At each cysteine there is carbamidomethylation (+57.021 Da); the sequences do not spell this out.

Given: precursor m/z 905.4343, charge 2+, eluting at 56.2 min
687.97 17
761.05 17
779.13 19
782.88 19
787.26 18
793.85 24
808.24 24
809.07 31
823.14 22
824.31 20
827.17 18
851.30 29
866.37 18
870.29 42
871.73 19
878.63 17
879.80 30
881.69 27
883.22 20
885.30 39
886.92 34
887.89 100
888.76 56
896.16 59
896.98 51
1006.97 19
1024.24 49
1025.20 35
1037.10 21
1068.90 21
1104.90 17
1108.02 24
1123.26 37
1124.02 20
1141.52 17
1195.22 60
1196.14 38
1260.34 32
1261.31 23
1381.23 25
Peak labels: 808.24 y7; 1024.24 y9 +TD; 1123.26 y10 +V; 1260.34 y11 +H; 886.92 b7; 896.16 precursor-H2O++; 1025.20 y9 M+1; 1261.31 y11 M+1
Top candidate: ECFLHVTDLAQYGTR (prob. 90%)
Theoretical neutral mass: 1808.8516 Da | Matched intensity: 24% | Backbone bonds with an ion: 5 of 14 | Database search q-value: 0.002 | Order not shown by the fragments: E1-L4, L9-R15

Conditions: Untargeted LC-MS runs of samples labelled Opuntia (prickly pear cactus), in two groups coded E and EndoR that were acquired on different occasions. The proteins had been digested by trypsin. Acquired with CID fragmentation. The fragment scans are low resolution (about ±0.5 m/z).